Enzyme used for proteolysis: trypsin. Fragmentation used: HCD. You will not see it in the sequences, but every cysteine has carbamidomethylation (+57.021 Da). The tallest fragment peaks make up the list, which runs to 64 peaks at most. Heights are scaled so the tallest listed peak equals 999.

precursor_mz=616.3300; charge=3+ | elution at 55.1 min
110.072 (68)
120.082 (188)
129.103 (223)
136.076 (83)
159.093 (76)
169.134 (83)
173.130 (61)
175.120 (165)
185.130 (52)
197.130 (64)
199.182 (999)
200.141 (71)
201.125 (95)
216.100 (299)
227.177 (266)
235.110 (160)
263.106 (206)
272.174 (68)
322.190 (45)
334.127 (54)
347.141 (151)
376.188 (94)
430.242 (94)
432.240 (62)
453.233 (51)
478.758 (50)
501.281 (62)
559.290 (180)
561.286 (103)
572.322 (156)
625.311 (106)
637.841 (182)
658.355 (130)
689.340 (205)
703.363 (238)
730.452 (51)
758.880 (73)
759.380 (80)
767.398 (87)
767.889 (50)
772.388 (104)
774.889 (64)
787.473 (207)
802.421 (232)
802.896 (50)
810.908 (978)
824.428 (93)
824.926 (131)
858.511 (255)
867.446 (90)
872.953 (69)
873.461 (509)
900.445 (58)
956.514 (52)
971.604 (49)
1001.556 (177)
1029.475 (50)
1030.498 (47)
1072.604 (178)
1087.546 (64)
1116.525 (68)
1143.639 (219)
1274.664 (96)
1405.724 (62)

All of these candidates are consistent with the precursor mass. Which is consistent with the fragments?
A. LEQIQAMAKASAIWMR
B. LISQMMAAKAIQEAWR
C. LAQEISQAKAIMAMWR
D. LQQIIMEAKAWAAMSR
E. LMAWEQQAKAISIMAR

Choice B (LISQMMAAKAIQEAWR). The b and y ions that match come to 2 for A, 19 for B, 6 for C, 2 for D and 2 for E.

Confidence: near certain
Peaks accounted for:
ion	m/z
a2	199.182
y14^2	810.908
y7	873.461
internal SQ	216.100
b2	227.177
y12^2	703.363
y6	802.421
y10	1143.639
y5	689.340
y11^2	637.841
y9	1072.604
y8	1001.556
y1	175.120
y10^2	572.322
internal SQM	347.141
y4	561.286
y11	1274.664
internal IS	201.125
y15^2	867.446
y13^2	767.398
y13-NH3^2 M+1	759.380
W immonium	159.093
y13-NH3^2	758.880
internal AK	200.141
y8^2	501.281
y12	1405.724
y3	432.240
internal IS-CO	173.130
internal MMA	334.127
b9-H2O	956.514
internal AI	185.130
b9-H2O^2	478.758